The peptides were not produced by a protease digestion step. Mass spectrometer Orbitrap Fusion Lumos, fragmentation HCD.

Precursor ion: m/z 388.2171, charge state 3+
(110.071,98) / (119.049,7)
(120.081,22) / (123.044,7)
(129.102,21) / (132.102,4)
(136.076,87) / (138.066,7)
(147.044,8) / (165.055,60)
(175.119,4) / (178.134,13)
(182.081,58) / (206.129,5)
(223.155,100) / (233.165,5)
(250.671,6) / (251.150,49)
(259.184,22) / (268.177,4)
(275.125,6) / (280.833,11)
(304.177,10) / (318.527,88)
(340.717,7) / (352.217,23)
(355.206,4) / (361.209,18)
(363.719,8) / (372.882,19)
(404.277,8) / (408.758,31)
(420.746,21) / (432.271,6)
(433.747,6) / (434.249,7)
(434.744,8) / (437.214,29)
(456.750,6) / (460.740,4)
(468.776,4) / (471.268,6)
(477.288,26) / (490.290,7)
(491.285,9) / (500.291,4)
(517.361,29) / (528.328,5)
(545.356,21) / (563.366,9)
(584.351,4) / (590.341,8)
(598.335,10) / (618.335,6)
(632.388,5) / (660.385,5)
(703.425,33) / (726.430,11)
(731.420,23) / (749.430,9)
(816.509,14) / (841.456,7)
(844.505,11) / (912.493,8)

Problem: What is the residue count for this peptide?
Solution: A total of 9 residues.

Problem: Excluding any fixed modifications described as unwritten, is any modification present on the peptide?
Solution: Modifications to report: none.

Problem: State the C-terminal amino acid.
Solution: Tyrosine, Y.

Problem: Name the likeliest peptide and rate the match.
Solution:
1) HIADKRFLY (prob. 0.99)

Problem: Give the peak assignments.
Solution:
mz,ion
110.071,H immonium
120.081,F immonium
136.076,Y immonium
182.081,y_1
223.155,a_2
251.150,b_2
304.177,b_3-H2O
355.206,y_5-NH3++
361.209,b_6++
363.719,y_5++
432.271,internal KRF
434.744,b_7++
437.214,b_4
456.750,y_7++
471.268,internal ADKR
491.285,b_8++
545.356,internal KRFL
598.335,y_4
726.430,y_5
841.456,y_6
912.493,y_7

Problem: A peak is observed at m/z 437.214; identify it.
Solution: Peak m/z 437.214 -> b_4: the first 4 residues (HIAD), charge 1+.